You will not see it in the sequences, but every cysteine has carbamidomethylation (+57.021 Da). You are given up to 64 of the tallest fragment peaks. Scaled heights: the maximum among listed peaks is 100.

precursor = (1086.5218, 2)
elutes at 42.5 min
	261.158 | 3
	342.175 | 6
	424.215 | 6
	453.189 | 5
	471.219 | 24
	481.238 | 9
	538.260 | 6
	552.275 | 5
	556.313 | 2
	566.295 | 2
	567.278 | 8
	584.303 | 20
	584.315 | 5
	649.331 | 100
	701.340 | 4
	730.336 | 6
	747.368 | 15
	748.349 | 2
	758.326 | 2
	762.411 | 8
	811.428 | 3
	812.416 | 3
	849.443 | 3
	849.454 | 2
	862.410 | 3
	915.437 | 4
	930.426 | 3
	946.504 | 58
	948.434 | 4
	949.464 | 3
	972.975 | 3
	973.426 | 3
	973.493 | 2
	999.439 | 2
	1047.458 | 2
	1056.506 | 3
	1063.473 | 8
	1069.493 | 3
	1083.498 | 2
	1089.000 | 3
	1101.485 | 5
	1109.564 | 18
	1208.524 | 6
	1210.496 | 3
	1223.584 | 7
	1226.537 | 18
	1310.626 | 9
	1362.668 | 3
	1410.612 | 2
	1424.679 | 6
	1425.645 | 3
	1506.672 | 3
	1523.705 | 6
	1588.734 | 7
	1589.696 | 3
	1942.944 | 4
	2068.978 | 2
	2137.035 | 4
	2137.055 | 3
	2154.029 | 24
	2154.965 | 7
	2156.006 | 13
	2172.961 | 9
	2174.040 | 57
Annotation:
y3 +GGK: 261.158
y4 +Y: 424.215
y5 +G: 481.238
y6 +A: 552.275
y7 +P: 649.331
y8 +L: 762.411
y9 +S: 849.443
y10 +P: 946.504
y11 +Y: 1109.564
y12 +N: 1223.584
y13 +S: 1310.626
y14 +N: 1424.679
y17 2+ +EIY: 915.437
y18 +I: 1942.944
b3 +NNI: 342.175
b4 +E: 471.219
b5 +I: 584.303
b6 +Y: 747.368
b8 +NS: 948.434
b5-H2O: 566.295
b5-NH3: 567.278
b6-NH3: 730.336
b8-H2O: 930.426
b10-NH3: 1208.524
Possible peptides:
1. NNIEIYNSNYPSLPAGYGGK as its M+1 isotope - probable
Elemental formula: C97H143N25O32 | Calculated monoisotopic mass: 2170.0331 Da | Share of listed intensity explained: 58% | Cleavages seen: 16 of 19

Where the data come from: The sample comes from Chryseobacterium nematophagum. Sample details: material: culture supernatant (secreted proteins); genotype: wild type; time: overnight culture; extract: TCA precipitation. Protease used: trypsin. Measurements were performed with timsTOF HT as the instrument.